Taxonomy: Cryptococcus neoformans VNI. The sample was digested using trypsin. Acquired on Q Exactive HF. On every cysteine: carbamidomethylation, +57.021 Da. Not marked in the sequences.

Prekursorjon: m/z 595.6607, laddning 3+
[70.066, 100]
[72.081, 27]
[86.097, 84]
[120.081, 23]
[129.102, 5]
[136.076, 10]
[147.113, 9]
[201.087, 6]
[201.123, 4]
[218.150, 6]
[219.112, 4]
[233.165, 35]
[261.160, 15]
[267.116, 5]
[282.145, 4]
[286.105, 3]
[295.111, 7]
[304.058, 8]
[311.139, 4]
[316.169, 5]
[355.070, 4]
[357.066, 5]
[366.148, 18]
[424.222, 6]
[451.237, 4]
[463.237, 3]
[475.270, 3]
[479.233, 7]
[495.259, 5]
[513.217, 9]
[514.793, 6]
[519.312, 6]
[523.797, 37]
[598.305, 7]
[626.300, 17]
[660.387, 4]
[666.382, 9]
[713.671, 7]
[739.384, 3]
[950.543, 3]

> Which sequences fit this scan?
IFYMALPPSVFTTVAK
Match probability: 99%
Alternatives: none found

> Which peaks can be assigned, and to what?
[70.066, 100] imm P
[72.081, 27] imm V
[86.097, 84] imm L/I
[120.081, 23] imm F
[129.102, 5] y1-H2O
[136.076, 10] imm Y
[147.113, 9] y1
[201.087, 6] unassigned
[201.123, 4] y2-NH3
[218.150, 6] y2
[219.112, 4] unassigned
[233.165, 35] a2
[261.160, 15] b2
[267.116, 5] internal YM-CO
[282.145, 4] internal PPS
[286.105, 3] unassigned
[295.111, 7] internal YM
[304.058, 8] unassigned
[311.139, 4] internal FY
[316.169, 5] internal MAL
[355.070, 4] unassigned
[357.066, 5] unassigned
[366.148, 18] internal YMA
[424.222, 6] b3
[451.237, 4] unassigned
[463.237, 3] unassigned
[475.270, 3] y9++
[479.233, 7] internal YMAL
[495.259, 5] unassigned
[513.217, 9] internal FYMA
[514.793, 6] y10-H2O++
[519.312, 6] y5
[523.797, 37] y10++
[598.305, 7] a5
[626.300, 17] b5
[660.387, 4] unassigned
[666.382, 9] y6
[713.671, 7] unassigned
[739.384, 3] b6
[950.543, 3] unassigned

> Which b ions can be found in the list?
b2, b3, b5 and b6.

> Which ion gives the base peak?
The peak at m/z 70.066 is the ion imm P, which here means the immonium ion of proline.

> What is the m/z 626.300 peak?
What appears at m/z 626.300 is b5, namely the first 5 residues (IFYMA), charge 1+.